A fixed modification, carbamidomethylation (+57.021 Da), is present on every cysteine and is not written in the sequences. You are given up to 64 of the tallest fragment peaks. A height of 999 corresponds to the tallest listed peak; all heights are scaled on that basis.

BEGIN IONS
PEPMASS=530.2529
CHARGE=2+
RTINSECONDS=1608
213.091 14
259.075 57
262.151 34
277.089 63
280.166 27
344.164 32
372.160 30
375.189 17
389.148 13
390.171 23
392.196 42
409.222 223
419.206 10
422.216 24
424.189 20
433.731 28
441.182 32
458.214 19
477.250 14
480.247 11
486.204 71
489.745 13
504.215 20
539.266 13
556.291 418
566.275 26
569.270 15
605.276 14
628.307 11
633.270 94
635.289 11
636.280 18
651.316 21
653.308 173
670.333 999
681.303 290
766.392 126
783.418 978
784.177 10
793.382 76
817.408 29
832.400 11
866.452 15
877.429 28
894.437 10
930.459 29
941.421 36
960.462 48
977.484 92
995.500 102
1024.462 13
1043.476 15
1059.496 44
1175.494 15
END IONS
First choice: EM[Oxidation]INFFSR (99%)
Modified residues: oxidation on M2; Elemental formula: C47H70N12O14S; Intensity explained: 75%; Backbone bonds with an ion: 6 of 7; Protein: Synaptobrevin protein (AM587_10014908, W2HFU5); Measured neutral mass: 1058.491 Da; Stretches of unproven order: S7-R8
Annotation: b2-H2O = 259.075; y2 = 262.151; b2 = 277.089; b3-H2O = 372.160; b3 = 390.171; y3-NH3 = 392.196; y3 = 409.222; b4-H2O = 486.204; b4 = 504.215; y4-NH3 = 539.266; y4 = 556.291; b5-H2O = 633.270; y5-NH3 = 653.308; y5 = 670.333; y6-NH3 = 766.392; y6 = 783.418; y7-CH4SO = 866.452; y7 = 930.459; p = 1059.496

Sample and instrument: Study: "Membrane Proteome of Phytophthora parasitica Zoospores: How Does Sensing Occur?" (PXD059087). Biological source: Phytophthora nicotianae. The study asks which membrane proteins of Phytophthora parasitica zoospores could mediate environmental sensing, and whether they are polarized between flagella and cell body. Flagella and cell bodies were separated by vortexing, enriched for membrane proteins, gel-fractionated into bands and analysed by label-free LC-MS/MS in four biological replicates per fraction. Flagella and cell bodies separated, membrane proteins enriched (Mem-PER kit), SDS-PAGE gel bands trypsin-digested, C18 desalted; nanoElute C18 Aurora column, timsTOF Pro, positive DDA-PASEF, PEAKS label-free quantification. Conditions of this sample: material: zoospore flagella membrane fraction; time: zoospore stage; medium: V8 liquid medium, then 2% water agar for 7 days, zoospores released in water; extract: membrane-enriched (Mem-PER), SDS-PAGE gel band in-gel tryptic digest. Cleavage enzyme: trypsin. Instrument used: timsTOF Pro.